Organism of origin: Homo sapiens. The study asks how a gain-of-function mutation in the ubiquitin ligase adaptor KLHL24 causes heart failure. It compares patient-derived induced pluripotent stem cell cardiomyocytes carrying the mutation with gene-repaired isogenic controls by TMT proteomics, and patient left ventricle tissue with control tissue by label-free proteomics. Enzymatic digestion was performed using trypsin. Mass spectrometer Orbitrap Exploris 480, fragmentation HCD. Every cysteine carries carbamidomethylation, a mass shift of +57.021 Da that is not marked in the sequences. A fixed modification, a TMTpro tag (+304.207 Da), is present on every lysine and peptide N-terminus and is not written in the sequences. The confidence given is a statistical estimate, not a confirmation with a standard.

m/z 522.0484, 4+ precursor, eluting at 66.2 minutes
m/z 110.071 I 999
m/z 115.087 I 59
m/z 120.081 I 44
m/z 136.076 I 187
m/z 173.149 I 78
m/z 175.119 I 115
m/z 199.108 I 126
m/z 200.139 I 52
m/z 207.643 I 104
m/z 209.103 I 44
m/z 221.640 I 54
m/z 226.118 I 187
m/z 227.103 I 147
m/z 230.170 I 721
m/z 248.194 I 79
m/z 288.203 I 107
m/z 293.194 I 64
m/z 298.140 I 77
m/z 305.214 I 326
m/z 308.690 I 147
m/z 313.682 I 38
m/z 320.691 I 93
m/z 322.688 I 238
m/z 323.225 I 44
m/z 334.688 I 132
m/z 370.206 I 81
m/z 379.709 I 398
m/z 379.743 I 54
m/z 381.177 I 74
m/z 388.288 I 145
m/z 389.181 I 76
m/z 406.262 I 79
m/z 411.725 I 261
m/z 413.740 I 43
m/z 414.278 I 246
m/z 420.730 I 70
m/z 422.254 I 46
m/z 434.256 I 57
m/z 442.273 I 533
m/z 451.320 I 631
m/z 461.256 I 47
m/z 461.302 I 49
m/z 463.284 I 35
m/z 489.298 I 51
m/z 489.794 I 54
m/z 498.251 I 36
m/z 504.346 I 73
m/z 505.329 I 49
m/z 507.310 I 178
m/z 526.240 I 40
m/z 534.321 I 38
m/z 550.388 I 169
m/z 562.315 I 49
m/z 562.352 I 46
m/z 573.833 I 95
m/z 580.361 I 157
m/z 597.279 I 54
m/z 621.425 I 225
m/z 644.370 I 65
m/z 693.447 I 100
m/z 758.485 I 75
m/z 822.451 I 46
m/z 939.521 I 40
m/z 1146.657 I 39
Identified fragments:
  451.320 y1 +K
  550.388 y2 +V
  621.425 y3 +A
  758.485 y4 +H
  379.743 y4(2+)
  1146.657 y7 +PQY
  573.833 y7(2+)
  822.451 y12(2+)
  442.273 b1 +H
  221.640 b1(2+)
  334.688 b3(2+) +PE
  370.206 b4(2+) +A
  420.730 b5(2+) +T
  939.521 b6 +V
  411.725 b5-H2O(2+)
  461.256 b6-H2O(2+)
  414.278 a1
  199.108 PE-CO internal
  209.103 HA internal
  226.118 PQ internal
  227.103 PE internal
  298.140 PEA internal
  389.181 PQY internal
  526.240 PQYH internal
  597.279 PQYHA internal
  110.071 immonium H
  136.076 immonium Y
  305.214 whole tag
Peptide: HPEATVPQYHAVK, probability 0.99
Elemental formula: C83[13C]14H151N21[15N]4O25; Theoretical neutral mass: 2084.1664 Da; Precursor mass error: -0.9 ppm; Intensity explained: 57%; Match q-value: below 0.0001; Protein: Integrin alpha-7 (ITGA7, Q13683); Residues: 1114-1126; Species: Homo sapiens; Neutral mass: 2084.164 Da